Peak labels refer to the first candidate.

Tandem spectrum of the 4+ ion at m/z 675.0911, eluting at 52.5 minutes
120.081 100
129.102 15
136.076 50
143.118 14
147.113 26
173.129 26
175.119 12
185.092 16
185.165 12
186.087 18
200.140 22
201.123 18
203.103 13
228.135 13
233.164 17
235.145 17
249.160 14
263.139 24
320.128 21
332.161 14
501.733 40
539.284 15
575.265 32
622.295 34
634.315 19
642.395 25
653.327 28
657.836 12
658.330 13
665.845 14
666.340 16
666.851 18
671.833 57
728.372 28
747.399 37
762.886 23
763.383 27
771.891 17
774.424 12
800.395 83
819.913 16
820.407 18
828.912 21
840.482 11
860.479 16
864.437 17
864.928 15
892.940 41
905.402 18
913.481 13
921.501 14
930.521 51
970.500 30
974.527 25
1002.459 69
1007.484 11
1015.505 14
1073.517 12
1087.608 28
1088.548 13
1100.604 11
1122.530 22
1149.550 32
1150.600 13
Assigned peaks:
| m/z | ion |
|---|---|
| 147.113 | y1 +K |
| 539.284 | y4 +TYQ |
| 653.327 | y5 +N |
| 800.395 | y6 +F |
| 913.481 | y7 +I |
| 970.500 | y8 +G |
| 186.087 | b2 +GQ |
| 1015.505 | b9 |
| 622.295 | b11^2 +PM |
| 671.833 | b12^2 +V |
| 728.372 | b13^2 +I |
| 771.891 | b14^2 +S |
| 828.912 | b15^2 +N |
| 864.437 | b16^2 +A |
| 892.940 | b17^2 +G |
| 129.102 | y1-H2O |
| 762.886 | b14-H2O^2 |
| 763.383 | b14-NH3^2 |
| 819.913 | b15-H2O^2 |
| 820.407 | b15-NH3^2 |
| 173.129 | internal-IS-CO |
| 201.123 | internal-IS |
| 120.081 | Imm-F |
| 136.076 | Imm-Y |
Proposed peptides:
- GQEEIHIHAPMVISNAGIFNTYQK, confident
Mods: none
Formula: C120H185N33O36S
Calculated mass: 2696.3381 Da
Bonds covered: 13 of 23
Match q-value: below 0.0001
Neutral mass: 2696.335 Da
Stretches of unproven order: G1-Q2, E3-A9, P10-M11, T21-Q23

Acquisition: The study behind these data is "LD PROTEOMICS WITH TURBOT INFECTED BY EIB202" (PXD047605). Organism of origin: Scophthalmus maximus. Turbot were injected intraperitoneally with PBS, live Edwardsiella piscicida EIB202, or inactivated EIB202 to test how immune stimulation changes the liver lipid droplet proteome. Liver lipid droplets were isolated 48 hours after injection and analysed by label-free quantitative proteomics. Sample conditions: material: liver lipid droplets; time: 48 hours post-injection; treatment: PBS injection (control). The proteins underwent trypsin digestion. Instrument and fragmentation method: Q Exactive HF, HCD.